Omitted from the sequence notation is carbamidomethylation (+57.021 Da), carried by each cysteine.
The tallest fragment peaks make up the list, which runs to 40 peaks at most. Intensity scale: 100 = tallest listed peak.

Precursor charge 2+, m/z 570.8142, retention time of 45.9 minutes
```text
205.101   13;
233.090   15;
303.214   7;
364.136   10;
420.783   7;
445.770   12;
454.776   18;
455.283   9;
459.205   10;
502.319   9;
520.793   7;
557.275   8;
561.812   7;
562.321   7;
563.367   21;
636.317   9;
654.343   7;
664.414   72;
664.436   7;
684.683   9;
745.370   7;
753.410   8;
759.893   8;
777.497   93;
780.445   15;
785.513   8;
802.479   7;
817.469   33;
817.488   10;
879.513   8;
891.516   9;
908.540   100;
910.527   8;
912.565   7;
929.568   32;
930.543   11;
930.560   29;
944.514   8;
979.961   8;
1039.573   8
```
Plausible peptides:
#1 TMMLTLFKR (very high, 99%)
Modifications: none
Formula: C51H89N13O12S2
Explained intensity: 56%
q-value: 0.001
Source protein: Crotonobetainyl-CoA reductase (NEF87_001191, A0ABY6HN16)
Taxon: Candidatus Lokiarchaeum
Neutral mass: 1139.614 Da
Order not fixed by the main ion series: L6-F7, K8-R9
Assignments:
303.214,y2
563.367,y4
664.414,y5
777.497,y6
908.540,y7
454.776,y7++
1039.573,y8
364.136,b3
891.516,y7-NH3
445.770,y7-H2O++
459.205,b4-H2O
205.101,a2
561.812,parent-H2O++

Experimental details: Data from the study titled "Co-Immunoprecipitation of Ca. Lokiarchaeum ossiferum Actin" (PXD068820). The sample was prepared from Candidatus Lokiarchaeum ossiferum. Experimental condition: material: formaldehyde-crosslinked cell lysate; treatment: IgG beads (control); extract: immunoprecipitation, on-bead digest. Digest: trypsin. These spectra were measured on timsTOF HT.